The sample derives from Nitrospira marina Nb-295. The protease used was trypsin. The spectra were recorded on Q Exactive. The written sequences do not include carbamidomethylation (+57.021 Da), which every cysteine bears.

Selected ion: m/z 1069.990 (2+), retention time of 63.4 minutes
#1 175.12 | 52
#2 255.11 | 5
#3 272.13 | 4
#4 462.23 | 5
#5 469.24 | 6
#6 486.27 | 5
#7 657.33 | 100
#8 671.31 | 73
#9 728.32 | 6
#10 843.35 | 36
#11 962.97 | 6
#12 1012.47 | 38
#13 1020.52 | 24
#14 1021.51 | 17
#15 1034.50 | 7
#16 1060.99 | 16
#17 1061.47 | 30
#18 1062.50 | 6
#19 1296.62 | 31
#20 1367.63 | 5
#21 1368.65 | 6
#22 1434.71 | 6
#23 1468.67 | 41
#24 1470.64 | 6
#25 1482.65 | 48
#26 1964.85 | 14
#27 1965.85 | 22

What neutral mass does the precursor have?
Mass (neutral) 2137.965 Da, computed as (m/z − 1.00728) × 2.

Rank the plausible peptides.
DRGINDGDYVYVDGNPVDR (high, 99%)

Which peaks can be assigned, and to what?
y(1) = 175.12 | b(2)-NH3 = 255.11 | b(2) = 272.13 | y(4)-NH3 = 469.24 | y(4) = 486.27 | y(6) = 657.33 | b(6) = 671.31 | b(7) = 728.32 | b(8) = 843.35 | y(18)(2+) = 1012.47 | y(9) = 1034.50 | precursor-H2O(2+) = 1060.99 | precursor-NH3(2+) = 1061.47 | y(11) = 1296.62 | b(12) = 1367.63 | y(13) = 1468.67 | b(13) = 1482.65 | b(18) = 1964.85 | b(18) isotope = 1965.85

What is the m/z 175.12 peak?
The annotation at m/z 175.12 is y(1), which stands for the last residue (R), charge 1+.

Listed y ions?
y1, y4, y6, y9, y11, y13 and y18.

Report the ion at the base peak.
m/z 657.33 is identified as y(6), representing the last 6 residues (GNPVDR), charge 1+.

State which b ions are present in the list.
b2, b6, b7, b8, b12, b13 and b18.